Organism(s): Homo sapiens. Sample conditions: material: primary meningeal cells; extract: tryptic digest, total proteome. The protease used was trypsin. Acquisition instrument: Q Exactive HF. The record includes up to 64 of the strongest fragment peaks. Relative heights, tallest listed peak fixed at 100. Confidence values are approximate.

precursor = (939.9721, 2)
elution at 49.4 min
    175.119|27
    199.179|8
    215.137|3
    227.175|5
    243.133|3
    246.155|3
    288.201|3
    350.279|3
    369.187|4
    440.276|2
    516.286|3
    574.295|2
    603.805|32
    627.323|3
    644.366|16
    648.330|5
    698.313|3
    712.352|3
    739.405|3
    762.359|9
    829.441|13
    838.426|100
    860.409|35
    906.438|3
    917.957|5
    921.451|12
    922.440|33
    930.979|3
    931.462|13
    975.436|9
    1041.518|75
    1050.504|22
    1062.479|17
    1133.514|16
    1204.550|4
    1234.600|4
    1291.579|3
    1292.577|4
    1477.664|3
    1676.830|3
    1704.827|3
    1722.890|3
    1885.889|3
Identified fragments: [(175.119, "y1"), (288.201, "y2"), (516.286, "y4"), (838.426, "y7"), (1050.504, "y9"), (603.805, "y10^2"), (762.359, "y13^2"), (227.175, "b2"), (829.441, "b7"), (1041.518, "b9"), (1704.827, "b15"), (627.323, "y5-NH3"), (199.179, "a2"), (1676.830, "a15"), (931.462, "precursor-NH3^2"), (215.137, "LE-CO internal"), (243.133, "LE internal"), (369.187, "DRP internal")]
Assignment: LLETTDRPDGHQNNLR, probability 99%
Elemental formula: C77H127N27O28
Calculated monoisotopic mass: 1877.9344 Da
Error: -2.5 ppm
Explained intensity: 62%
Backbone bonds with an ion: 8 of 15
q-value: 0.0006
Protein: Importin subunit beta-1 (KPNB1, Q14974)
Protein's organism: Homo sapiens
Order not shown by the fragments: T4-D6, P8-D9, G10-Q12